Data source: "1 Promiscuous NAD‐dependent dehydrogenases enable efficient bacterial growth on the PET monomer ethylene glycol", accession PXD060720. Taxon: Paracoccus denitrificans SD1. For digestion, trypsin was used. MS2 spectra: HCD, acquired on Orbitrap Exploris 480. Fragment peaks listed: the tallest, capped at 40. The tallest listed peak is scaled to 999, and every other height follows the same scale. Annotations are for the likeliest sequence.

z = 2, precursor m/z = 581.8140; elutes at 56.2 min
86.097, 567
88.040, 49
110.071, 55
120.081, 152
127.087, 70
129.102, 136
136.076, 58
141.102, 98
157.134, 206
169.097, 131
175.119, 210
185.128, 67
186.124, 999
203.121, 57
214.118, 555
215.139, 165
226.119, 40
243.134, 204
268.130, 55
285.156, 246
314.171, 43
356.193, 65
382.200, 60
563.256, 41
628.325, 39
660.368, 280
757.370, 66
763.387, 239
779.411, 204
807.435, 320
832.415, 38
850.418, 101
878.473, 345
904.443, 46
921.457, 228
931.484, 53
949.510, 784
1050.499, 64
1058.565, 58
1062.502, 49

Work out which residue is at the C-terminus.
That is arginine (R).

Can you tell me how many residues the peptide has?
11 amino acid residues.

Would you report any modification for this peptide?
Nope.

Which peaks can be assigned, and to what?
86.097 immonium L/I | 120.081 immonium F | 175.119 y1 | 186.124 a2 | 214.118 b2 | 268.130 b3-NH3 | 285.156 b3 | 356.193 b4 | 660.368 y6 | 807.435 y7 | 878.473 y8 | 949.510 y9

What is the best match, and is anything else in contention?
NVAAFGSLVER - 0.99
Another precursor seems to contribute: LEASPGWFTR [z=2] - 243.134 b2 | 314.171 b3 | 763.387 y6 | 850.418 y7 | 921.457 y8 | 1050.499 y9